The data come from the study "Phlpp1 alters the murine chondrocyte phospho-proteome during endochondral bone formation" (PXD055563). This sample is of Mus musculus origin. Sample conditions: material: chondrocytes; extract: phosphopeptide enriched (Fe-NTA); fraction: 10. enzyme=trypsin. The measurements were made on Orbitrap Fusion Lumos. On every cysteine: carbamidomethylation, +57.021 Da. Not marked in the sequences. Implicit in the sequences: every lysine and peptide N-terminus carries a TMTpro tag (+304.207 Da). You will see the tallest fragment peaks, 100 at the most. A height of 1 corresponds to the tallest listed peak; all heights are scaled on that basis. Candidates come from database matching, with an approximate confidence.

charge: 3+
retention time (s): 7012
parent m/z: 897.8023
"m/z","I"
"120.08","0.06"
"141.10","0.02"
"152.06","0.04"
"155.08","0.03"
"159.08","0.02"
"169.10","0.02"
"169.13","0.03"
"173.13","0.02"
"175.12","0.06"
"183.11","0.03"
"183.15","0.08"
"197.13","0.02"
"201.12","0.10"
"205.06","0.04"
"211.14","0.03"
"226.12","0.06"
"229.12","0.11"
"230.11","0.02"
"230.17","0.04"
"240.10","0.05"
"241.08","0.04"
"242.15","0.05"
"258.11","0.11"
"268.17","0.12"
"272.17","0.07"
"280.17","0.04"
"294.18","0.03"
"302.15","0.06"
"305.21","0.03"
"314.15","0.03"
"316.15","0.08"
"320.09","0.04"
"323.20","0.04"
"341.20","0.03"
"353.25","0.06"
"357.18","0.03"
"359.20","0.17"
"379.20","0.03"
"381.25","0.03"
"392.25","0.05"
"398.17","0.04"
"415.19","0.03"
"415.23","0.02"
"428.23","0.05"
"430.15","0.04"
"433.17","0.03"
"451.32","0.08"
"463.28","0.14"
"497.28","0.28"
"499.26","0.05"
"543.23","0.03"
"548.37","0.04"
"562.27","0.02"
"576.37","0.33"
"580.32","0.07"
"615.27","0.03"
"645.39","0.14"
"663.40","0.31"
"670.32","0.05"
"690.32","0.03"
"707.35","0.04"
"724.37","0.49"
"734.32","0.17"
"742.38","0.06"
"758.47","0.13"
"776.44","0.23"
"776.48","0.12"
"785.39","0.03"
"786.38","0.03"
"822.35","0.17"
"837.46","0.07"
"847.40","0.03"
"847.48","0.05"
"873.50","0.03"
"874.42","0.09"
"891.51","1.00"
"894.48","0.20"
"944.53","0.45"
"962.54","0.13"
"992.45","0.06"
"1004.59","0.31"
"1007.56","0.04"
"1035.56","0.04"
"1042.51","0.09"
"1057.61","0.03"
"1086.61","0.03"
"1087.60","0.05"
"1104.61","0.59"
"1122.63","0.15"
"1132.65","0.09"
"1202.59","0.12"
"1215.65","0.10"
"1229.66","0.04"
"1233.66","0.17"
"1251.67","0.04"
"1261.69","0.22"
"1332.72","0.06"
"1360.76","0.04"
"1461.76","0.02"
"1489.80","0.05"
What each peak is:
internal-LS-CO	173.13
y1	175.12
internal-LS-H2O	183.11
internal-PL-CO	183.15
internal-LS	201.12
internal-PL	211.14
internal-PQ	226.12
internal-LD	229.12
internal-QE-CO	230.11
internal-QE-H2O	240.10
internal-LQ	242.15
internal-QE	258.11
internal-PLG	268.17
cleaved tag	305.21
internal-SLD	316.15
y3-H2O	341.20
internal-DLQ	357.18
y3	359.20
internal-PLGL	381.25
b1	392.25
y4-H3PO4	428.23
b2	463.28
y5-H3PO4	499.26
a3	548.37
b3	576.37
b4-H2O	645.39
b4	663.40
y13-NH3 2+	707.35
y7-H3PO4	724.37
b5-H2O	758.47
b5	776.48
y7	822.35
y8-H3PO4	837.46
b6-H2O	873.50
b6	891.51
y9-H3PO4	894.48
y9	992.45
b7	1004.59
y10-H3PO4	1007.56
y11-H3PO4	1104.61
b8	1132.65
y11	1202.59
y12-H3PO4	1233.66
b9	1261.69
y13-H3PO4	1332.72
b10	1360.76
y14-H3PO4	1461.76
b11	1489.80
Peptide: SALSLDLQEVEPLGLPQAS[Phospho]PSR
Match confidence: near certain
Could also be: nothing close
Modifications: phosphorylation on S19 | Mass error: -0.1 ppm | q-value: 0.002 | Order not fixed by the main ion series: P12-L13, G14-L15, P16-S19, P20-S21